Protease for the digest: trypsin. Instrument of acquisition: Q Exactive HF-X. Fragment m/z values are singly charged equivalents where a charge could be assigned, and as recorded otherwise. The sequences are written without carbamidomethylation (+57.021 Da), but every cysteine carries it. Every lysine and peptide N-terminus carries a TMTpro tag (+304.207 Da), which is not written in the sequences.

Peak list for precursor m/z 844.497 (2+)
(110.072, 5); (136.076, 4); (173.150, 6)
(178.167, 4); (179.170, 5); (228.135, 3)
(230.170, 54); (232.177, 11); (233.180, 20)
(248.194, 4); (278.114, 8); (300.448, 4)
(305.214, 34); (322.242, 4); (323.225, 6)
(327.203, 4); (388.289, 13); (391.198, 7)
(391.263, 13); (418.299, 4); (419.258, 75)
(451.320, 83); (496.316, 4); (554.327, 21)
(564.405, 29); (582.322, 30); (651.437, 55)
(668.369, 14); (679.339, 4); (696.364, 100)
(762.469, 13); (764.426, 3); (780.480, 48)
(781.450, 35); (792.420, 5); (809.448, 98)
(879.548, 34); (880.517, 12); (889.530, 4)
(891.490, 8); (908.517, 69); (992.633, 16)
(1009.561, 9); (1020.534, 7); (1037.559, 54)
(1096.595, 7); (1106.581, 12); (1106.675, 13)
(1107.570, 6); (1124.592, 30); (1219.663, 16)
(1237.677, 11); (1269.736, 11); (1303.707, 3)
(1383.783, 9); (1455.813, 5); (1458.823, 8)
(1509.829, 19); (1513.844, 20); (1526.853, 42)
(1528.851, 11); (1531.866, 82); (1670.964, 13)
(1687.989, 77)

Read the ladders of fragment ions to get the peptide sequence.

For precursor m/z 844.497 and charge 2+: neutral mass 1686.979 Da.

Reading from the C-terminal end, the y series starts at water plus a proton (19.018):
y1 451.320: +432.302 = K(+304.21)
y2 564.405: +113.085 = L/I
y3 651.437: +87.032 = S
y4 780.480: +129.043 = E
y5 879.548: +99.068 = V
y6 992.633: +113.085 = L/I
y7 1106.675: +114.042 = N
y8 1269.736: +163.061 = Y
The gap from the last y ion to the whole peptide (MH+) is 418.25, which corresponds to N with the terminal +304.21

In the b series, reading runs from the N-terminus and begins at a proton (1.007):
b1 419.258: +418.251 = N with the terminal +304.21
b2 582.322: +163.064 = Y
b3 696.364: +114.042 = N
b4 809.448: +113.084 = L/I
b5 908.517: +99.069 = V
b6 1037.559: +129.042 = E
b7 1124.592: +87.033 = S
b8 1237.677: +113.085 = L/I
What is left from the last b ion to MH+ less water: 432.30 = K(+304.21)

Answer: the peptide is NYNLVESLK, with calculated mass 1686.980 Da. The masses do not tell L from I, so that choice is not read from the ladders.

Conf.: near certain, 99%
Fragment ions: 136.076 imm. Y; 228.135 internal NL; 278.114 internal YN; 305.214 cleaved tag; 327.203 internal NLV; 391.198 internal YNL; 391.263 a1; 419.258 b1; 451.320 y1; 554.327 a2; 564.405 y2; 582.322 b2; 651.437 y3; 668.369 a3; 679.339 b3-NH3; 696.364 b3; 762.469 y4-H2O; 780.480 y4; 781.450 a4; 792.420 b4-NH3; 809.448 b4; 879.548 y5; 880.517 a5; 891.490 b5-NH3; 908.517 b5; 992.633 y6; 1009.561 a6; 1020.534 b6-NH3; 1037.559 b6; 1096.595 a7; 1106.581 b7-H2O; 1106.675 y7; 1107.570 b7-NH3; 1124.592 b7; 1219.663 b8-H2O; 1237.677 b8; 1269.736 y8; 1687.989 prec